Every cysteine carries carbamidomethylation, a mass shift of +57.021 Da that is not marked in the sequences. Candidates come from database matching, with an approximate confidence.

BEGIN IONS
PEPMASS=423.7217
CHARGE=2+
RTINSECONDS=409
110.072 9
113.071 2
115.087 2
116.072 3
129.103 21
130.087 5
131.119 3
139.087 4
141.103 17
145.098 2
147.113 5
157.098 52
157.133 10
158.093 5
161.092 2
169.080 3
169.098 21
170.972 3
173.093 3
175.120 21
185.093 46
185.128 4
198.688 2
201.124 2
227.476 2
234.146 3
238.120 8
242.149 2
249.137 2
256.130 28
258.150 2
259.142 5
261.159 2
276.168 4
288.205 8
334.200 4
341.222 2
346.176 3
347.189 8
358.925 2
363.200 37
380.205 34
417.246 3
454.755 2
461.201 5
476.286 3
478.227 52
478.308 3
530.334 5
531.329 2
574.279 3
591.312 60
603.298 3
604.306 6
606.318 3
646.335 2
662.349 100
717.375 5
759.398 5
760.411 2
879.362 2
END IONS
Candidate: SPAIDSTR [99%]
Molecular formula: C34H59N11O14
Calculated monoisotopic mass: 845.4243 Da
Mass error: +5.4 ppm
Matched intensity: 78%
Backbone bonds with an ion: 7 of 7
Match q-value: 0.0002
Protein match: RB1-inducible coiled-coil protein 1 (RB1CC1, Q8TDY2)
Precursor neutral mass: 845.429 Da
Order taken from the database: none
Annotated peaks: {"y1": 175.120, "y2": 276.168, "y3": 363.200, "y4": 478.227, "y5": 591.312, "y6": 662.349, "y7": 759.398, "y7^2": 380.205, "b2": 185.093, "b3": 256.130, "y1-NH3": 158.093, "y2-NH3": 259.142, "y3-NH3": 346.176, "y4-NH3": 461.201, "b3-H2O": 238.120, "a2": 157.098, "int. PA-CO": 141.103, "int. AI-CO": 157.133, "int. PA": 169.098, "int. AI": 185.128}

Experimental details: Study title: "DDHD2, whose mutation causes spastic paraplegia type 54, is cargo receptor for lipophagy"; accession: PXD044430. Sample species: Homo sapiens. Conditions of this sample: strain: 293T; material: cell lysate; genotype: FLAG-DDHD2 overexpression; treatment: oleic acid; extract: anti-FLAG immunoprecipitation. Proteins were cut into peptides with trypsin. The measurements used Orbitrap Fusion Lumos as the mass spectrometer and HCD for fragmentation.